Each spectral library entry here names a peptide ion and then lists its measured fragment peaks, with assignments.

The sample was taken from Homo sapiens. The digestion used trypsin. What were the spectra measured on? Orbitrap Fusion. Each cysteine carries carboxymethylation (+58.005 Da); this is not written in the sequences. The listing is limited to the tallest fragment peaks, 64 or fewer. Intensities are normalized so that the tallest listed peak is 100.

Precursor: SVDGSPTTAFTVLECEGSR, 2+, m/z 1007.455
> 136.745 17
> 159.114 46 [a2]
> 173.496 66
> 187.107 28 [b2]
> 216.981 21
> 282.147 28
> 428.181 45 [b5-H2O]
> 446.193 29 [b5]
> 488.182 23
> 518.271 24
> 609.240 50 [y5]
> 738.275 87 [y6]
> 785.372 43
> 851.363 99 [y7]
> 950.430 64 [y8]
> 1051.475 100 [y9]
> 1198.537 72 [y10]
> 1269.586 57 [y11]
> 1271.608 26
> 1371.635 30
> 1568.729 30 [y14]
> 1569.747 71
Conf.: high

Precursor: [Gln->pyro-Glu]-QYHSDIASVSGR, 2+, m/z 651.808
> 110.071 52 [Imm-H]
> 120.081 25
> 129.102 48
> 147.113 24
> 173.496 93
> 175.119 27 [y1]
> 187.145 18
> 197.129 16
> 215.138 20
> 310.249 13
> 355.075 13
> 359.031 24
> 384.170 18 [a3]
> 391.236 12
> 397.211 34
> 400.682 11
> 412.163 51 [b3]
> 425.205 28
> 482.220 15
> 482.310 20
> 498.273 14
> 505.278 29 [y5]
> 505.759 17 [y10-H2O^2]
> 514.764 29 [y10^2]
> 573.283 13
> 576.313 73 [y6]
> 596.211 14 [b5-H2O]
> 614.225 61 [b5]
> 618.347 13
> 620.849 24
> 633.799 15
> 642.800 47 [parent-H2O^2]
> 643.314 31
> 689.392 37 [y7]
> 727.316 21 [b6]
> 798.337 14 [b7]
> 799.362 14
> 804.425 49 [y8]
> 826.443 16
> 854.420 17
> 891.459 100 [y9]
Conf.: high

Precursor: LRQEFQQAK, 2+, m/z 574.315
> 120.080 11 [Imm-F]
> 120.635 10
> 129.102 100 [y1-H2O]
> 130.086 27 [y1-NH3]
> 141.667 11
> 147.112 48 [y1]
> 147.124 11
> 173.496 26
> 198.124 15
> 201.122 19 [y2-NH3]
> 204.546 13
> 218.150 28 [y2]
> 261.154 24
> 262.137 19
> 317.657 13
> 328.202 14
> 329.181 21 [y3-NH3]
> 344.974 16
> 374.242 27
> 401.716 15 [b6^2]
> 426.233 16
> 465.744 17 [b7^2]
> 480.148 12
> 480.244 16
> 480.323 26
> 510.692 13
> 527.294 26 [b4]
> 529.295 24
> 556.787 19
> 557.294 37
> 565.812 16
> 621.333 15 [y5]
> 674.364 27 [b5]
> 800.432 18
> 802.419 56 [b6]
> 861.414 20 [y7-NH3]
> 902.474 22
> 930.481 48 [b7]
> 973.516 28 [a8]
> 1001.518 33 [b8]
Conf.: high

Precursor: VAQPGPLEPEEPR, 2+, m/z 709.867
> 120.361 2
> 129.102 9
> 143.117 10 [a2]
> 147.113 7
> 155.082 8 [internal PG]
> 156.515 3
> 159.092 4
> 171.113 19 [b2]
> 173.468 38
> 175.119 4 [y1]
> 186.624 3
> 188.882 3
> 200.104 4 [internal AQ]
> 230.149 4
> 268.168 4 [internal GPL]
> 272.172 33 [y2]
> 289.134 4
> 299.172 15 [b3]
> 306.160 7
> 334.156 13
> 337.227 6
> 340.191 8 [internal PLE]
> 358.209 10
> 359.194 15
> 365.217 6 [internal PGPL]
> 376.219 13
> 397.207 7 [internal GPLE]
> 401.217 4 [y3]
> 448.254 9
> 462.217 10
> 476.251 6
> 481.321 6
> 481.406 5
> 481.475 5
> 483.750 21 [y8^2]
> 494.262 12 [internal PGPLE]
> 512.261 8 [y9^2]
> 523.295 7
> 536.271 4
> 545.259 5
> 560.787 64 [y10^2]
> 615.814 13 [y11-H2O^2]
> 616.315 13 [y11-H2O^2 13C]
> 627.312 70 [y5]
> 659.063 4
> 674.340 4
> 691.364 6
> 692.350 10
> 756.356 18 [y6]
> 757.373 8
> 849.408 8
> 869.436 8 [y7]
> 875.401 4
> 966.492 20 [y8]
> 1023.518 20 [y9]
> 1120.566 100 [y10]
> 1231.600 4 [y11-NH3]
> 1412.674 4
Conf.: high